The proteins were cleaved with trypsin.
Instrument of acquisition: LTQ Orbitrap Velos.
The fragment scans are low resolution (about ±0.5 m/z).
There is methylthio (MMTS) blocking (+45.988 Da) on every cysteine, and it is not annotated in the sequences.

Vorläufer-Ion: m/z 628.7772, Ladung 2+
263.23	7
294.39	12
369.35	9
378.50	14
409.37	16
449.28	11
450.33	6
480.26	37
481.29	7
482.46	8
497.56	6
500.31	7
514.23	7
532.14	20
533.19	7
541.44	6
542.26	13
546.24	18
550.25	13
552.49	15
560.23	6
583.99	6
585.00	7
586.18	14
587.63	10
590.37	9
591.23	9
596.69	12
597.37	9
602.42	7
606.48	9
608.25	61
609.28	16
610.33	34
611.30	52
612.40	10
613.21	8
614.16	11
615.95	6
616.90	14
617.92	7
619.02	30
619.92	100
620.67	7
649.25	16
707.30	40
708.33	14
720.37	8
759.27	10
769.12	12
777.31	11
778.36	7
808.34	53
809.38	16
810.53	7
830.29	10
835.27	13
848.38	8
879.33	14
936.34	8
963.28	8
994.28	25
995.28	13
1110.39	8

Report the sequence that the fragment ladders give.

Precursor neutral mass is 1255.540 Da (m/z 628.7772, charge state 2+).

y ladder, read from the C-terminal end, beginning with water plus a proton (19.018):
y? 409.37: +390.35 = unidentified residues
y? 480.26: +70.89 = A
y? 608.25: +127.99 = K/Q
y? 707.30: +99.05 = V
y? 808.34: +101.04 = T
y? 879.33: +70.99 = A
y? 994.28: +114.95 = D
Whole peptide (MH+) minus the last y ion: 262.27 = unidentified residues

b series, N-terminal residue first, counted from a proton (1.007):
b? 263.23: +262.22 = unidentified residues
b? 449.28: +186.05 = a gap that may be W, or A + D, or E + G, or S + V (this step gives no order)
b? 550.25: +100.97 = T
b? 649.25: +99.00 = V
b? 777.31: +128.06 = K/Q
b? 848.38: +71.07 = A
b? 963.28: +114.90 = D
b? 1110.39: +147.11 = possibly F, or M(+15.99)
The whole peptide (MH+ - H2O) lies 128.15 above the last b ion, matching K/Q

So far the sequence reads <gap 262.22>DATV(K/Q)AD<gap 147.11>(K/Q), with masses in place of the unread parts.

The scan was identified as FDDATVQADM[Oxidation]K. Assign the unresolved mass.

The gap of 262.22 is FD, calculated 262.095.
The gap of 147.11 is M[Oxidation], calculated 147.035.
Peptide mass: 1255.539 Da (calculated).

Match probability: 0.99
What each peak is: 409.37 y(3), 480.26 y(4), 608.25 y(5), 707.30 y(6), 808.34 y(7), 879.33 y(8), 994.28 y(9), 263.23 b(2), 449.28 b(4), 550.25 b(5), 649.25 b(6), 777.31 b(7), 848.38 b(8), 963.28 b(9), 1110.39 b(10), 591.23 y(5)-17, 532.14 b(5)-18, 759.27 b(7)-18, 830.29 b(8)-18, 619.92 prec-18^2, 481.29 y(4) isotope, 533.19 b(5)-18 isotope, 609.28 y(5) isotope, 708.33 y(6) isotope, 778.36 b(7) isotope, 809.38 y(7) isotope, 995.28 y(9) isotope